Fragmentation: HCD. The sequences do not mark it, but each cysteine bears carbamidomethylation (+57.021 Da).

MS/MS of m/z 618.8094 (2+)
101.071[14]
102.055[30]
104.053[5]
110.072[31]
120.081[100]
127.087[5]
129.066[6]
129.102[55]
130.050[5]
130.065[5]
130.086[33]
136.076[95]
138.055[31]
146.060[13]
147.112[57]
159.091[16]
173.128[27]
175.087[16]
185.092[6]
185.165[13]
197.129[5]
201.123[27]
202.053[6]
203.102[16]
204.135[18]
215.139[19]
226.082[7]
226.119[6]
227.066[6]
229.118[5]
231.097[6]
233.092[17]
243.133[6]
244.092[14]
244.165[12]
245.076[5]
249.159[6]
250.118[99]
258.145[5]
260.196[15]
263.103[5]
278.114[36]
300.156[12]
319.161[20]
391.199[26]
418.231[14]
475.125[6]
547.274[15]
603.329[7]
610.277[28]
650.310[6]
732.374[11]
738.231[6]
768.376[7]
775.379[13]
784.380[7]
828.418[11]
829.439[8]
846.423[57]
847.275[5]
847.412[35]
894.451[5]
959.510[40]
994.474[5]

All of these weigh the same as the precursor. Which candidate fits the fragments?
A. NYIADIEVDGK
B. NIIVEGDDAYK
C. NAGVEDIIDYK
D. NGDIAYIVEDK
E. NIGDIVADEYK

Choice A, NYIADIEVDGK.

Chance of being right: 0.99
Ion assignments:
147.112 y1
204.135 y2
319.161 y3
418.231 y4
547.274 y5
775.379 y7
846.423 y8
959.510 y9
278.114 b2
391.199 b3
129.102 y1-H2O
130.086 y1-NH3
828.418 y8-H2O
250.118 a2
201.123 internal-DI-CO
215.139 internal-IE-CO
229.118 internal-DI
243.133 internal-IE
300.156 internal-IAD
102.055 immonium E
136.076 immonium Y